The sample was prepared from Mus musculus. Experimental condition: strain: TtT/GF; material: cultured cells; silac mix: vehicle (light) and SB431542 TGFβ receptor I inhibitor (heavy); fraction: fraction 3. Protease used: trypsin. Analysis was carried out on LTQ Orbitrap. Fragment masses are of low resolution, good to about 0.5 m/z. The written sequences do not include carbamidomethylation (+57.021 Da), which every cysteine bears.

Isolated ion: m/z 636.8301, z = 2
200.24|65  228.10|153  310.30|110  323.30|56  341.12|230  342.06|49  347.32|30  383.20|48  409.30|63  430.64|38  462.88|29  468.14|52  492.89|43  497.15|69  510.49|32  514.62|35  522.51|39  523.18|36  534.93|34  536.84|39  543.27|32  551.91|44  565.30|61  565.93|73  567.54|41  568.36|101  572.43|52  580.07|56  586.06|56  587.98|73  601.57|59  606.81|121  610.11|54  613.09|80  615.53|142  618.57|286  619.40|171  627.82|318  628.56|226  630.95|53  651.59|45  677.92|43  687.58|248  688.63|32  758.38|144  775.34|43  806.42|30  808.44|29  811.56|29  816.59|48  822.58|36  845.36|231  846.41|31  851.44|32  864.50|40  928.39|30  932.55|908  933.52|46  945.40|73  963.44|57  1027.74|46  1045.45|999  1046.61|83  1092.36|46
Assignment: NILSSADYVER[Label:13C(6)] (0.99)
Mods: a heavy SILAC label on R11; Elemental formula: C48[13C]6H87N15O20; Theoretical neutral mass: 1271.6453 Da; Error: +0.3 ppm; Share of listed intensity explained: 60%; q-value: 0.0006; From protein: Syntaxin-4 (Stx4, P70452); Residues: 244-254; Taxon: Mus musculus; Residues the ladder does not order: N1-I2, E10-R11
Annotated peaks: 200.24: a2, 228.10: b2, 310.30: y2, 323.30: b3-H2O, 341.12: b3, 409.30: y3, 568.36: b6-H2O, 572.43: y4, 627.82: prec-H2O(2+), 687.58: y5, 688.63: y5 M+1, 758.38: y6, 845.36: y7, 864.50: b8, 932.55: y8, 933.52: y8 M+1, 945.40: b9-H2O, 963.44: b9, 1045.45: y9, 1046.61: y9 M+1